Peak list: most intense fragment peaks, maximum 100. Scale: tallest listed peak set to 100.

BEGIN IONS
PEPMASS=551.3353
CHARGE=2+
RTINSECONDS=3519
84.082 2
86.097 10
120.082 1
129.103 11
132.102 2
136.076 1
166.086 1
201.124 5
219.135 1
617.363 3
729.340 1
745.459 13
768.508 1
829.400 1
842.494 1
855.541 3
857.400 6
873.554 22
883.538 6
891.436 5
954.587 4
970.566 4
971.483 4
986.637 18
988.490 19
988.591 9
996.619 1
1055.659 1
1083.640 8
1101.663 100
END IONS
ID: DLKKRIESL
Assignment confidence: 0.99
Modified residues: none | Molecular formula: C48H88N14O15 | Precursor error: +0.6 ppm | Intensity explained: 71% | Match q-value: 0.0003 | Precursor neutral mass: 1100.656 Da | Residues whose order the peaks leave open: R5-E7
Identified fragments:
1101.663,prec
873.554,y7
986.637,y8
745.459,y6
86.097,L/I immonium
883.538,b7
201.124,a2
970.566,b8
617.363,y5
855.541,y7-H2O
132.102,y1
84.082,K-NH3 immonium
219.135,y2

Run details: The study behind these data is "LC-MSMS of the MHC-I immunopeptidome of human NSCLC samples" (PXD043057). The analysed material came from Homo sapiens. Prep note: protease digestion skipped. Data acquired on orbitrap.